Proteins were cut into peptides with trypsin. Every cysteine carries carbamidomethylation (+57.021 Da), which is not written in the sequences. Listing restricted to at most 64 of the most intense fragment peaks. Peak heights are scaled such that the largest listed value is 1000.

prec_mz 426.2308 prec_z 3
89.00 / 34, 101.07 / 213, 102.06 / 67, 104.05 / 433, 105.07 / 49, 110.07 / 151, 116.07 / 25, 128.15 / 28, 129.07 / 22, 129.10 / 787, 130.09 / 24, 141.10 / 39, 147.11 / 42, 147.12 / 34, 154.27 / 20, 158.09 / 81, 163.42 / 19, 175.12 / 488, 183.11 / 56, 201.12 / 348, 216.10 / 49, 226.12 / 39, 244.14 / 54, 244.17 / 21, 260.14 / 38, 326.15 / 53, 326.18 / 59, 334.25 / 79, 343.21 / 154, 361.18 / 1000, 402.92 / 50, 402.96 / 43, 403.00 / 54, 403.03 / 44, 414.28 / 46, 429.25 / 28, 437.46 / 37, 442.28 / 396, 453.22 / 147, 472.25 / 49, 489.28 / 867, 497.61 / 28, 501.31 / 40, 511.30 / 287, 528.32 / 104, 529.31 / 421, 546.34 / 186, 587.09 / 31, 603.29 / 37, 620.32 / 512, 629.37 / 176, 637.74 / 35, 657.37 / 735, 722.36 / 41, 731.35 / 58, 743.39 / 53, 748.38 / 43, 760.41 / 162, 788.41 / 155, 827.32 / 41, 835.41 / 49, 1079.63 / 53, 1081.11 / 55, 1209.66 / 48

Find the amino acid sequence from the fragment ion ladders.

The precursor ion (m/z 426.2308, charge 3+) has a neutral mass of 1275.671 Da.

y series (read from the C-terminus; start 19.018, water plus a proton):
y1 175.12: +156.10 = R
y(n) 361.18: +186.06 = a gap (could be W, or A + D, or E + G, in either order)
y(n) 489.28: +128.10 = K
y(n) 620.32: +131.04 = M
y(n) 748.38: +128.06 = Q
y(n) 835.41: +87.03 = S
From the last y ion to the intact peptide (MH+): 441.27 = a gap that this step does not resolve

Here is the b series, read from the N-terminus and starting from a proton (1.007):
b2 244.14: +243.13 = a gap (could be D + K, or R + S, in either order)
b3 343.21: +99.07 = V
b4 442.28: +99.07 = V
b5 529.31: +87.03 = S
b6 657.37: +128.06 = Q
b7 788.41: +131.04 = M

Sequence with mass gaps: (243.13 Da)VVSQMK(186.06 Da)R.

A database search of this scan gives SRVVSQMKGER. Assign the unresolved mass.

Gap 243.13 -> SR (243.133)
Gap 186.06 -> GE (186.064)
Total: 1275.672 Da calculated, 1275.671 Da from the precursor.

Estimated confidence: 99%
Explained peaks: imm(Q) 101.07 | imm(E) 102.06 | imm(M) 104.05 | y1-NH3 158.09 | y1 175.12 | internal SQ 216.10 | b2 244.14 | internal MK 260.14 | b3-NH3 326.18 | b3 343.21 | y3 361.18 | a4 414.28 | b4 442.28 | y4-NH3 472.25 | y4 489.28 | a5 501.31 | b5-H2O 511.30 | b5 529.31 | y5-NH3 603.29 | y5 620.32 | a6 629.37 | b6 657.37 | y6-NH3 731.35 | y6 748.38 | a7 760.41 | b7 788.41 | y7 835.41